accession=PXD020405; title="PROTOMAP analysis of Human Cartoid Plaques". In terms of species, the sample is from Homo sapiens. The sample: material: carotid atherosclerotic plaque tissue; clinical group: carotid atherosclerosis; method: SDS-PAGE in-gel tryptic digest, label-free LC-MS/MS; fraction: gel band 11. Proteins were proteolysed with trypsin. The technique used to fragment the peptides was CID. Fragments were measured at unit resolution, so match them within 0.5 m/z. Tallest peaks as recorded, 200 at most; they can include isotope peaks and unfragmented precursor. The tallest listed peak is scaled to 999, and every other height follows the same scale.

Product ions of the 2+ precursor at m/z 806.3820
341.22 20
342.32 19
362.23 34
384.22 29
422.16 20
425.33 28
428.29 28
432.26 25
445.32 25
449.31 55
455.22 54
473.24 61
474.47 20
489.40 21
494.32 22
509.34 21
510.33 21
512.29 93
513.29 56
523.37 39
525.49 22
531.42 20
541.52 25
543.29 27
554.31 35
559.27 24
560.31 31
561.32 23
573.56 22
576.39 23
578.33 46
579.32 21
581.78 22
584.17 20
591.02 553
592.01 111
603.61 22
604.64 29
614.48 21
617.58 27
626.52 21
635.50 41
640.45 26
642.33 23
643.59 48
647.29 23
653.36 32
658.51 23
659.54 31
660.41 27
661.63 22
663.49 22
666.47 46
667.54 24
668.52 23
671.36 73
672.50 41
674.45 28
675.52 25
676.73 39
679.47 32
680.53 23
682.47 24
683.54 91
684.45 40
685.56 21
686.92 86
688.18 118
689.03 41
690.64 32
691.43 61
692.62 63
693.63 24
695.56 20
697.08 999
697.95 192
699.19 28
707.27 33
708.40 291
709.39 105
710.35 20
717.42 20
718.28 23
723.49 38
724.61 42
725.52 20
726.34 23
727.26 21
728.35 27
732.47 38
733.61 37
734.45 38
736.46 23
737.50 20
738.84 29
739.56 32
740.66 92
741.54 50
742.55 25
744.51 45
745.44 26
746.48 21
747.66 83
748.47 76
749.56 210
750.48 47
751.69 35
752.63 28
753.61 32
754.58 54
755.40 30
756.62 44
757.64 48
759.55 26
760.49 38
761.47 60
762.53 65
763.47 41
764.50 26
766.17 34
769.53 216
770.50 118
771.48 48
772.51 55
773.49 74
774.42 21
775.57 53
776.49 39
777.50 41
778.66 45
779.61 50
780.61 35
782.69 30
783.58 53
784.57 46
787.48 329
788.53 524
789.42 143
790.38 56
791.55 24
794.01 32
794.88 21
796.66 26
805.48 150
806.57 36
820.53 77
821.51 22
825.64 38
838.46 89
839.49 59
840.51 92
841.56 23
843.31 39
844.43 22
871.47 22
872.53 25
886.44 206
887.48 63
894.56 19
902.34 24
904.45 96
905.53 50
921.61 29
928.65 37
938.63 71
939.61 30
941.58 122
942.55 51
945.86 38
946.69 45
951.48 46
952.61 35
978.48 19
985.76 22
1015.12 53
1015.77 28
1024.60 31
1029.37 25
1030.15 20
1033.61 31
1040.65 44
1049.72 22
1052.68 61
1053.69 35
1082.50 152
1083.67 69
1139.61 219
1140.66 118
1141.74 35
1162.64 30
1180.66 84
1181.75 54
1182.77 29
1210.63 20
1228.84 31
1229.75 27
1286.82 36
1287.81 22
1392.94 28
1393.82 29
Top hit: MSPN(+0.98)ETLFLESTNK
Match probability: 0.90
Molecular formula: C69H110N16O26S | Calculated monoisotopic mass: 1610.7498 Da | Explained intensity: 19% | Bonds covered: 8 of 13 | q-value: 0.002 | Precursor neutral mass: 1610.749 Da | Order not shown by the fragments: M1-S2, P3-N4, E5-T6, T12-K14
Assignments: 362.23 [y3], 449.31 [y4], 578.33 [y5], 579.32 [y5 13C], 591.02 [y10^2+], 691.43 [y6], 697.08 [y12^2+], 838.46 [y7], 839.49 [y7 13C], 904.45 [b8-17], 905.53 [b8-17 13C], 951.48 [y8], 952.61 [y8 13C]